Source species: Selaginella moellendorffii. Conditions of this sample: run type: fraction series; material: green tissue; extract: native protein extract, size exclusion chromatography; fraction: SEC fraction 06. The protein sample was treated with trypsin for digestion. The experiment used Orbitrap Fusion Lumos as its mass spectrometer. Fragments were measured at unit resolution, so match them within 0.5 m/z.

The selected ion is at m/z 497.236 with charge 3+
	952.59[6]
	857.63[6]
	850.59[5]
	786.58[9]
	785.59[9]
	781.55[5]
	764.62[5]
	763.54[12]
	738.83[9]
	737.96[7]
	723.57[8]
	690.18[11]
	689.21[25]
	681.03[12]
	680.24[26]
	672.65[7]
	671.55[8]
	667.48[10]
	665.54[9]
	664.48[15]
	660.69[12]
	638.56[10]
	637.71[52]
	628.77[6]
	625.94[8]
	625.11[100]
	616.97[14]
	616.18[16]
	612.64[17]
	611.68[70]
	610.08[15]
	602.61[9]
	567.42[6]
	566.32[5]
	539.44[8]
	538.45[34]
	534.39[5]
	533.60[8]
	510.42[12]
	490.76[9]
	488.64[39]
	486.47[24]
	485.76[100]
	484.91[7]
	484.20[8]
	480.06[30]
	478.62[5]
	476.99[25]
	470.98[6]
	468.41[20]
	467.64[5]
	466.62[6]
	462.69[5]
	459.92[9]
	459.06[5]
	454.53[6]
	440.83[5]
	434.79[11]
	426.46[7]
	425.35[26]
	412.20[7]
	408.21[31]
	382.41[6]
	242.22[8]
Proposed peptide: LQTHDNNEIYDK
Certainty: 0.99
Other possibilities: none
PTMs: none | Theoretical neutral mass: 1488.6845 Da | Matched intensity: 27% | Bonds covered: 6 of 11 | Stretches of unproven order: T3-N6, Y10-K12
Assigned peaks: 425.35 -> y3, 538.45 -> y4, 667.48 -> y5, 781.55 -> y6, 625.11 -> y10(2+), 689.21 -> y11(2+), 459.92 -> y11(3+), 242.22 -> b2, 412.20 -> b7(2+), 952.59 -> b8, 476.99 -> b8(2+), 533.60 -> b9(2+), 426.46 -> y3 M+1, 539.44 -> y4 M+1